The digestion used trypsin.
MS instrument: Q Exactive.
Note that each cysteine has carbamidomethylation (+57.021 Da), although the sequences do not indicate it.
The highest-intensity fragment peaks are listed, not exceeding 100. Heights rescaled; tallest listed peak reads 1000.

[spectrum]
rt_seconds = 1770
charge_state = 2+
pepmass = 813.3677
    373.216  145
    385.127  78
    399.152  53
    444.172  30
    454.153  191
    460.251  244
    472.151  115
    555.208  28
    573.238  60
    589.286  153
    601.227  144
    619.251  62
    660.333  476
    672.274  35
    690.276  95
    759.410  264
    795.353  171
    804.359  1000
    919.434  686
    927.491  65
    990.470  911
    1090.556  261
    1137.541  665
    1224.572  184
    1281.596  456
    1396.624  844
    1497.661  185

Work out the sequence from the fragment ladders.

The precursor has m/z 813.3677 and charge 2+, which gives a neutral mass of 1624.721 Da.

y-ion ladder, read starting at the C-terminus, from H2O plus a proton (19.018):
y? 373.216: +354.198 = a gap (residues unknown)
y? 460.251: +87.035 = S
y? 660.333: +200.082 = a gap consistent with A + E
y? 759.410: +99.077 = V
y? 919.434: +160.024 = C(+57.02)
y? 990.470: +71.036 = A
y? 1137.541: +147.071 = F
y? 1224.572: +87.031 = S
y? 1281.596: +57.024 = G
y? 1396.624: +115.028 = D
y? 1497.661: +101.037 = T
From the final y ion to the full peptide (MH+): 128.07 = Q

From these steps alone: QTDGSFACV[200.082 Da]S[354.198 Da].

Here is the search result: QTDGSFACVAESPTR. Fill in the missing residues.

Gap 200.082 -> AE (200.080)
Gap 354.198 -> PTR (354.202)
The peptide's calculated mass is 1624.715 Da.

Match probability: 99%
Labelled peaks:
y3 +PTR: 373.216
y4 +S: 460.251
y6 +AE: 660.333
y7 +V: 759.410
y8 +C: 919.434
y9 +A: 990.470
y10 +F: 1137.541
y11 +S: 1224.572
y12 +G: 1281.596
y13 +D: 1396.624
y14 +T: 1497.661
b7-NH3: 690.276
p-H2O++: 804.359